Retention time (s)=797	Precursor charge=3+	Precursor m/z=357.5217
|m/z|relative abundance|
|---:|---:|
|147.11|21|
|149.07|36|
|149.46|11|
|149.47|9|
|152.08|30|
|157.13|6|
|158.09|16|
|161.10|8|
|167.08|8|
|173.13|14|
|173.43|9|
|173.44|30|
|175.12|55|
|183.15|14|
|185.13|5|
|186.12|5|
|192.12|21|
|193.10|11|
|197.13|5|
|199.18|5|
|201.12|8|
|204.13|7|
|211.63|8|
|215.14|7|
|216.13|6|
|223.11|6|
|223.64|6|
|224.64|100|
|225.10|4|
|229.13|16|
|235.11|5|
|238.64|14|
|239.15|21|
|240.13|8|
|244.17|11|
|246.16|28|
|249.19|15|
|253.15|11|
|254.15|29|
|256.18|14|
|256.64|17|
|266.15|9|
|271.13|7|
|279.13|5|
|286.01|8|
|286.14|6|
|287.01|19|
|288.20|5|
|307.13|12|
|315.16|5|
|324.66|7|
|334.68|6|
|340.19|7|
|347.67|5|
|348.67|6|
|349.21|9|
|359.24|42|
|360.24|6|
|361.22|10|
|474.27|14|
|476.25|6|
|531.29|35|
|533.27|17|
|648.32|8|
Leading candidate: VRM(+15.99)HGDIAR
Estimated probability: 0.99
Also possible: none found
Mods: oxidation on M3
Elemental formula: C43H75N17O13S
Intensity explained: 29%
Cleavages seen: 7 of 8
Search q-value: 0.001
From protein: tRNA(Ile)-lysidine/2-thiocytidine synthase N-terminal domain-containing protein (CD630_17790, Q186Y8)
Position in protein: 211-219
Measured neutral mass: 1069.543 Da
Order not shown by the fragments: V1-R2
Interpreted peaks:
- 175.12: y1
- 359.24: y3
- 531.29: y5
- 246.16: y2
- 239.15: b2-17
- 229.13: y2-17
- 158.09: y1-17
- 474.27: y4
- 256.18: b2
- 266.15: y5(2+)
- 648.32: b6-64
- 334.68: y6(2+)
- 286.14: internal-GDI

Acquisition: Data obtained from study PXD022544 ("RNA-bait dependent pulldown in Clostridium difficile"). organism=Clostridioides difficile 630. RNA-binding proteins of Clostridium difficile strain 630 were captured from cell lysate with biotinylated bait RNAs on streptavidin beads and identified by mass spectrometry. Conditions of this sample: strain: 630; material: cell lysate; extract: RNA-bait pull-down eluate (streptavidin beads). Digestion was done with trypsin. Recorded with HCD fragmentation (instrument: Orbitrap Fusion).